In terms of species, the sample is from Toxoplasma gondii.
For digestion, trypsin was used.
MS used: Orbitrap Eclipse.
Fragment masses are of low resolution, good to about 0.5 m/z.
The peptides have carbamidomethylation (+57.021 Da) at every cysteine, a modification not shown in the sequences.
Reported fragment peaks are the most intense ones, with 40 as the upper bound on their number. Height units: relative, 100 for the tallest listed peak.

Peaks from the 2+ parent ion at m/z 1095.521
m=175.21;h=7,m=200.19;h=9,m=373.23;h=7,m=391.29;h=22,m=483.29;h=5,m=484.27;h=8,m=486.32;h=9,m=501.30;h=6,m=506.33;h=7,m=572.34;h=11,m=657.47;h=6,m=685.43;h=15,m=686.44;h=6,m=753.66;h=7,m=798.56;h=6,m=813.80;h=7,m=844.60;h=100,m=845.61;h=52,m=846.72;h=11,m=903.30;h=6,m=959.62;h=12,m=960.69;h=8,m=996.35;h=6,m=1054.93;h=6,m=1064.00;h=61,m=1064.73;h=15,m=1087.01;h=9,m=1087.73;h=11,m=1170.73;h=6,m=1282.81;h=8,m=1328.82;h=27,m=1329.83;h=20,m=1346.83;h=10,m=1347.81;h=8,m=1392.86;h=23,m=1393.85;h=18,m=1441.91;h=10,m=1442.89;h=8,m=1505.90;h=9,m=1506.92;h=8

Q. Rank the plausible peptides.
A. {"AQADDALIGTM(ox)KDPQLDSER": "99%"}

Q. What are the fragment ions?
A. 175.21 = y1 | 200.19 = b2 | 373.23 = y3-H2O | 391.29 = y3 | 483.29 = b5-H2O | 484.27 = b5-NH3 | 501.30 = b5 | 506.33 = y4 | 572.34 = b6 | 657.47 = a7 | 685.43 = b7 | 686.44 = b7 isotope | 753.66 = y13^2 | 798.56 = b8 | 844.60 = y7 | 845.61 = y7 isotope | 903.30 = y16^2 | 959.62 = y8 | 996.35 = y18^2 | 1087.01 = precursor-H2O^2 | 1087.73 = y9 | 1328.82 = b13-H2O | 1329.83 = b13-H2O isotope | 1346.83 = b13 | 1347.81 = b13 isotope | 1392.86 = y12 | 1393.85 = y12 isotope | 1505.90 = y13 | 1506.92 = y13 isotope

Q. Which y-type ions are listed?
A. y1, y3, y4, y7, y8, y9, y12, y13, y16 and y18.

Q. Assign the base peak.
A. m/z 844.60 corresponds to y7, i.e. the last 7 residues (PQLDSER), charge 1+.

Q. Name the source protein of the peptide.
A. Ubiquinol cytochrome c oxidoreductase, putative (TGME49_320220, A0A125YZC1), residues 399 to 418.